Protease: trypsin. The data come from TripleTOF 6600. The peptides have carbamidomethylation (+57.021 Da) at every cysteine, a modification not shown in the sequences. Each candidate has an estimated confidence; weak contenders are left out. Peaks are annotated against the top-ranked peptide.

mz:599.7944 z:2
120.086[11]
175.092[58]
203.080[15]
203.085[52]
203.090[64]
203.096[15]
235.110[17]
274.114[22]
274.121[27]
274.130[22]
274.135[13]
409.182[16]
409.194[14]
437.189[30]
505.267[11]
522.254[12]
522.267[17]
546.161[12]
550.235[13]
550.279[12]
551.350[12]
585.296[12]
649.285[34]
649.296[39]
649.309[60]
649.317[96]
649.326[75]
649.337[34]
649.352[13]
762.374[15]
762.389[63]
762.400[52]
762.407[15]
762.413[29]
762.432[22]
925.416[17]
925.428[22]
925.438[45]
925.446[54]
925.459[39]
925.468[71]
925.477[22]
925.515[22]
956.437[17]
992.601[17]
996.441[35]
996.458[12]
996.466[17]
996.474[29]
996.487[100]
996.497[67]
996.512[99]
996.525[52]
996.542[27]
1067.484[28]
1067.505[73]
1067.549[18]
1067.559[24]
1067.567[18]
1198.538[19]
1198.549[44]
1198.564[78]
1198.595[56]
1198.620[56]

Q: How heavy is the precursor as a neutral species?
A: 1197.574 Da, obtained as 2 × (m/z − 1.00728).

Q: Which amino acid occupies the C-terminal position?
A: Residue: lysine (K).

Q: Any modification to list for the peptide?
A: Nope.

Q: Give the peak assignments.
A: {"649.317": "y5", "762.400": "y6 +L", "925.468": "y7 +Y", "996.497": "y8 +A", "1067.549": "y9 +A", "203.085": "b2 +MA", "274.121": "b3 +A", "437.189": "b4 +Y", "550.279": "b5 +L", "175.092": "a2", "409.194": "a4"}

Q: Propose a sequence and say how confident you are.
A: MAAYLPEFEK [almost certain, 99%]

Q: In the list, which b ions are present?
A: b2, b3, b4 and b5.

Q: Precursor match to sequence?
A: The m/z should be 599.7943 in theory, so the error is +0.2 ppm.

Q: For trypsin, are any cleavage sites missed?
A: Missed sites: 0.

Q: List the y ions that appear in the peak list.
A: y5, y6, y7, y8 and y9.